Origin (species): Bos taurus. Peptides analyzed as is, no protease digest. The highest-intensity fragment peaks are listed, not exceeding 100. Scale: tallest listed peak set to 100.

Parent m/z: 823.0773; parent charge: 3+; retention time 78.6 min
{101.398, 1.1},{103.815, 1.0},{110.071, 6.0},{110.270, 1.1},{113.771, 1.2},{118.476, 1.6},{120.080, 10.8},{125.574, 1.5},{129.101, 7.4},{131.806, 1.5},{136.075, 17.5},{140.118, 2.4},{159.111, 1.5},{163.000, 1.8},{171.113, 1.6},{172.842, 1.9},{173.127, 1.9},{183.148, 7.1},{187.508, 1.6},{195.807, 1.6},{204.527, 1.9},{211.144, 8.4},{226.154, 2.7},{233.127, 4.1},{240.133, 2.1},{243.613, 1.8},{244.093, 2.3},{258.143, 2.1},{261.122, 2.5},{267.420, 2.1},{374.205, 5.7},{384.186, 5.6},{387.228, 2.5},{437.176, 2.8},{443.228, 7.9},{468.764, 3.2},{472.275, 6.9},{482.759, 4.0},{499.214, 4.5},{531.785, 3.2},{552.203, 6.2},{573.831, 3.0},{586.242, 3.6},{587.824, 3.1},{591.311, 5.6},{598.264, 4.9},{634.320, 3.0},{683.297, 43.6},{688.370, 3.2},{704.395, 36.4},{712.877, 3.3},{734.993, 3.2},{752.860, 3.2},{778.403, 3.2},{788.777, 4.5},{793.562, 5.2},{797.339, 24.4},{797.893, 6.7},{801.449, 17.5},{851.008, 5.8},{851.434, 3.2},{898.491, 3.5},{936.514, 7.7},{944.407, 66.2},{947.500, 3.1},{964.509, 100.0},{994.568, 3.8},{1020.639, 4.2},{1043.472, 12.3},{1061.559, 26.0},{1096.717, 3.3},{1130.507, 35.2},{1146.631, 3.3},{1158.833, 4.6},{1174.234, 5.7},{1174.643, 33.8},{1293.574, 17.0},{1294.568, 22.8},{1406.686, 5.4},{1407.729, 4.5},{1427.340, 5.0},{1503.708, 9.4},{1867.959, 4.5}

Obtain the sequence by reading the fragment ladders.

The precursor's neutral mass is 2466.210 Da, given m/z 823.0773 and charge 3+.

y ladder as read from the C-terminus, with water plus a proton (19.018) as the base:
y ion 384.186: +365.168 = a gap, not read here
y ion 499.214: +115.028 = D
y ion 586.242: +87.028 = S
y ion 683.297: +97.055 = P
y ion 797.339: +114.042 = N
y ion 944.407: +147.068 = F
y ion 1043.472: +99.065 = V
y ion 1130.507: +87.035 = S
y ion 1293.574: +163.067 = Y
y ion 1503.708: +210.134 = a gap that could be L/I + P
Taking the last y ion from MH+ leaves 963.51 = a gap, not read here

b ladder, read from the N-terminal end, beginning with a proton (1.007):
b2 171.113: +170.106 = a gap that could be A + V, or G + L/I
b ion 591.311: +420.198 = a gap, not read here
b ion 704.395: +113.084 = L/I
b ion 801.449: +97.054 = P
b ion 964.509: +163.060 = Y
b ion 1061.559: +97.050 = P
b ion 1174.643: +113.084 = L/I

The steps fix (170.106 Da)(420.198 Da)LPYPLYSVFNPSD(365.168 Da), where a mass stands for residues that they leave open. Leu and Ile weigh the same, so both are written L.

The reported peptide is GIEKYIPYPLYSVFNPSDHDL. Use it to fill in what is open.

GI accounts for the 170.106 gap (calc. 170.106).
EKY accounts for the 420.198 gap (calc. 420.201).
HDL accounts for the 365.168 gap (calc. 365.170).
Total: 2466.211 Da calculated, 2466.210 Da from the precursor.

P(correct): 99%
Peaks accounted for: 384.19 = y(3) | 499.21 = y(4) | 586.24 = y(5) | 683.30 = y(6) | 797.34 = y(7) | 944.41 = y(8) | 1043.47 = y(9) | 1130.51 = y(10) | 1293.57 = y(11) | 1503.71 = y(13) | 171.11 = b(2) | 591.31 = b(5) | 704.40 = b(6) | 801.45 = b(7) | 964.51 = b(8) | 482.76 = b(8)²⁺ | 1061.56 = b(9) | 1174.64 = b(10) | 587.82 = b(10)²⁺ | 712.88 = b(12)²⁺ | 1407.73 = b(12)-NH3 | 936.51 = a(8) | 183.15 = int. IP-CO | 211.14 = int. IP | 233.13 = int. PY-CO | 240.13 = int. EK-H2O | 258.14 = int. EK | 261.12 = int. PY | 374.21 = int. YIP | 437.18 = int. PSDH | 552.20 = int. PSDHD | 634.32 = int. PYPLY | 110.07 = immonium H | 120.08 = immonium F | 136.08 = immonium Y | 1294.57 = y(11) iso1